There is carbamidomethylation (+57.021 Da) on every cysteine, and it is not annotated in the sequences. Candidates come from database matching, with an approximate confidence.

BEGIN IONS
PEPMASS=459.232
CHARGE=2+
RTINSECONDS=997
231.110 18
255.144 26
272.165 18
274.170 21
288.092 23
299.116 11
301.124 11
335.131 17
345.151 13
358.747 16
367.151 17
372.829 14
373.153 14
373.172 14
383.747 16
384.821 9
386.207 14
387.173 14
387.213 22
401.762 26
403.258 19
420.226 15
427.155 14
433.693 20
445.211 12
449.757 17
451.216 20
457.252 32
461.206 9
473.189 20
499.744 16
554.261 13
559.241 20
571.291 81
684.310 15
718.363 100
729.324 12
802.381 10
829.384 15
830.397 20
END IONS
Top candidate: AQFNANPR - 98%
Molecular formula: C39H60N14O12; Intensity explained: 38%; Bond coverage: 5 of 7; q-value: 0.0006; Species: Caulobacter vibrioides; Precursor neutral mass: 916.449 Da; Termini: one end was not made by the enzyme
Fragment annotation: y2-NH3 255.144, y2 272.165, y3 386.207, y4 457.252, b4 461.206, y5-NH3 554.261, y5 571.291, y6 718.363, y7-NH3 829.384

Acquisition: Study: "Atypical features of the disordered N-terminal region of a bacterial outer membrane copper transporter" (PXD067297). Sample source (organism): Caulobacter vibrioides NA1000. The sample: strain: NA1000; medium: PYE. The proteins underwent trypsin digestion. MS instrument: timsTOF Pro.